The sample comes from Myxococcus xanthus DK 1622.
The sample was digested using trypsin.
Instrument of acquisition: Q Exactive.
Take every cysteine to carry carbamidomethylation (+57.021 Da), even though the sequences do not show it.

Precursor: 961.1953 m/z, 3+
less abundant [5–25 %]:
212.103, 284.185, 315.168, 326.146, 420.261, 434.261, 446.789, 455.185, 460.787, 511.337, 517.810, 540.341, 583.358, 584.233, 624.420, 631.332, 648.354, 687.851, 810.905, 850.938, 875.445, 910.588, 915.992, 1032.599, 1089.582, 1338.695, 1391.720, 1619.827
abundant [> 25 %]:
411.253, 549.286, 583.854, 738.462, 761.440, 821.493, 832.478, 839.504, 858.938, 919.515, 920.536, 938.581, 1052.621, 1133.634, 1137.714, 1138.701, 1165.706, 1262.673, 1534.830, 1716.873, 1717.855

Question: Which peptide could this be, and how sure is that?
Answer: RLAAVLNTVNLPNNEETLSAIVDTSVK
Posterior probability: 99%

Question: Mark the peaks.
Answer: 434.261: y(4) | 549.286: y(5) | 648.354: y(6) | 761.440: y(7) | 832.478: y(8) | 919.515: y(9) | 1032.599: y(10) | 1133.634: y(11) | 1262.673: y(12) | 1391.720: y(13) | 1619.827: y(15) | 1716.873: y(16) | 858.938: y(16) 2+ | 511.337: b(5) | 624.420: b(6) | 738.462: b(7) | 839.504: b(8) | 420.261: b(8) 2+ | 938.581: b(9) | 1052.621: b(10) | 1165.706: b(11) | 583.358: b(11) 2+ | 631.332: y(6)-NH3 | 687.851: y(13)-NH3 2+ | 821.493: b(8)-H2O | 411.253: b(8)-H2O 2+ | 460.787: b(9)-H2O 2+ | 517.810: b(10)-H2O 2+ | 910.588: a(9) | 1137.714: a(11) | 212.103: internal PN | 315.168: internal NTV | 326.146: internal PNN | 584.233: internal PNNEE

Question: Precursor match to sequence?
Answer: Using the theoretical m/z of 961.1925, one obtains an error of +2.9 ppm.